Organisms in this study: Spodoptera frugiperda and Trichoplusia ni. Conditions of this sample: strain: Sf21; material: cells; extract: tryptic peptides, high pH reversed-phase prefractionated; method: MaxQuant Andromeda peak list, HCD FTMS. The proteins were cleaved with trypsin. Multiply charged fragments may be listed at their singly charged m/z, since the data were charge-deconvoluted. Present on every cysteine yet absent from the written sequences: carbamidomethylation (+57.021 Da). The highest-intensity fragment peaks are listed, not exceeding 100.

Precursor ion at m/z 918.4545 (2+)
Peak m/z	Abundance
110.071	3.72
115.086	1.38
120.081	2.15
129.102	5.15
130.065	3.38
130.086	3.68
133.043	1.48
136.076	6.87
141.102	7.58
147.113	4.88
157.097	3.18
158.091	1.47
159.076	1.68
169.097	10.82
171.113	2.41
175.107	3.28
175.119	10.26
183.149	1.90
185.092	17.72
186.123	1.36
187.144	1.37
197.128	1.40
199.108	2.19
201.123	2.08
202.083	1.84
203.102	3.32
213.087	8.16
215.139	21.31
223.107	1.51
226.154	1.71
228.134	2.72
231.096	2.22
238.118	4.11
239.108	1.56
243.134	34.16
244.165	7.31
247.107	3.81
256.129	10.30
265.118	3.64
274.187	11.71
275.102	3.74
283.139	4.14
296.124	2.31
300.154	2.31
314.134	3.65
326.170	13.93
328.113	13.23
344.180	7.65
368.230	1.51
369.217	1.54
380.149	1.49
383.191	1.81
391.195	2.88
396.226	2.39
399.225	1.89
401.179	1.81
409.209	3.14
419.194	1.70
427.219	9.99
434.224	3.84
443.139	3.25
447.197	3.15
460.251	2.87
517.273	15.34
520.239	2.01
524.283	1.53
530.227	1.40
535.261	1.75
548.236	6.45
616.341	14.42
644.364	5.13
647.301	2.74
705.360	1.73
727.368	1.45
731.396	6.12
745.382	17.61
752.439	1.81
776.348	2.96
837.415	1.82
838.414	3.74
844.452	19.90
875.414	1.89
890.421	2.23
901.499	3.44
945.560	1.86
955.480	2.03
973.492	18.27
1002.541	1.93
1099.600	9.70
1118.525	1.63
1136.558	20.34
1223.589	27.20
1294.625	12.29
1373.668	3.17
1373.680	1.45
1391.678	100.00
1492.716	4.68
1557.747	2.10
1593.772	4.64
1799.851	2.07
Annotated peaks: 175.119 (y1 +R); 274.187 (y2 +V); 460.251 (y4 +GE); 517.273 (y5 +G); 616.341 (y6 +V); 745.382 (y7 +E); 844.452 (y8 +V); 973.492 (y9 +E); 1136.558 (y10 +Y); 1223.589 (y11 +S); 1294.625 (y12 +A); 1391.678 (y13 +P); 1492.716 (y14 +T); 1593.772 (y15 +T); 243.134 (b2 +IE); 344.180 (b3 +T); 158.091 (y1-NH3); 727.368 (y7-H2O); 955.480 (y9-H2O); 1373.668 (y13-H2O); 326.170 (b3-H2O); 427.219 (b4-H2O); 215.139 (a2); 129.102 (internal VG-CO); 141.102 (internal PA-CO); 157.097 (internal VG); 159.076 (internal AS); 169.097 (internal PA); 171.113 (internal TP-CO); 175.107 (internal TT-CO); 185.092 (internal TT-H2O); 199.108 (internal TP); 203.102 (internal TT); 213.087 (internal ET-H2O); 231.096 (internal ET); 238.118 (internal PAS-H2O); 256.129 (internal PAS); 300.154 (internal TTP); 419.194 (internal PASY); 548.236 (internal PASYE); 647.301 (internal PASYEV); 136.076 (Y immonium)
Candidate: IETTPASYEVEVGGEVR
Match confidence: confident
Also possible: none
Modifications: none | Molecular formula: C79H126N20O30 | Calculated mass: 1834.8949 Da | Precursor mass error: -0.2 ppm | Cleavages seen: 14 of 16 | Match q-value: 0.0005 | Protein: Hemolin (LOC118276825, A0A9R0DFC9) | Taxon: Spodoptera frugiperda | Measured neutral mass: 1834.894 Da